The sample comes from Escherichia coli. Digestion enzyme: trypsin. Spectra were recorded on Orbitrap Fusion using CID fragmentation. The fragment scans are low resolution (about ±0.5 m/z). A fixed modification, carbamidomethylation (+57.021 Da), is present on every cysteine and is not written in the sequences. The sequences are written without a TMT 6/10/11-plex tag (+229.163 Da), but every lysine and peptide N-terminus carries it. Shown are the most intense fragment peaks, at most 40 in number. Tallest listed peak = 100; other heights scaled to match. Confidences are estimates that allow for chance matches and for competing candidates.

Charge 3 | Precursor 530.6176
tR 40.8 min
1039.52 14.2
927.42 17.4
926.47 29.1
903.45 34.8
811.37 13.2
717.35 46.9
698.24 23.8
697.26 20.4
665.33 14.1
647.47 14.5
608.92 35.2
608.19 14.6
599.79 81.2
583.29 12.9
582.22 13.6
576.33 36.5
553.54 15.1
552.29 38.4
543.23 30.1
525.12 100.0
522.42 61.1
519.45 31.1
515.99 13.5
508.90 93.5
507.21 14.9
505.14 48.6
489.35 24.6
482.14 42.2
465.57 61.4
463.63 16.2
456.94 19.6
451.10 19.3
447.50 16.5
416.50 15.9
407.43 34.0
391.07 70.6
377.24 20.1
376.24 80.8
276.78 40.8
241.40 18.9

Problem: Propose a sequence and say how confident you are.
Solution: HNALDLDMYLR
Estimated confidence: 0.98

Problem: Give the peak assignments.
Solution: 241.40 -> b2^2+ | 276.78 -> b3^2+ | 391.07 -> b5^2+ | 447.50 -> b6^2+ | 451.10 -> y3 | 463.63 -> y7^2+ | 505.14 -> b7^2+ | 552.29 -> b3 | 582.22 -> y4 | 647.47 -> b4-H2O | 665.33 -> b4 | 697.26 -> y5

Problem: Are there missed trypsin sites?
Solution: Zero missed sites.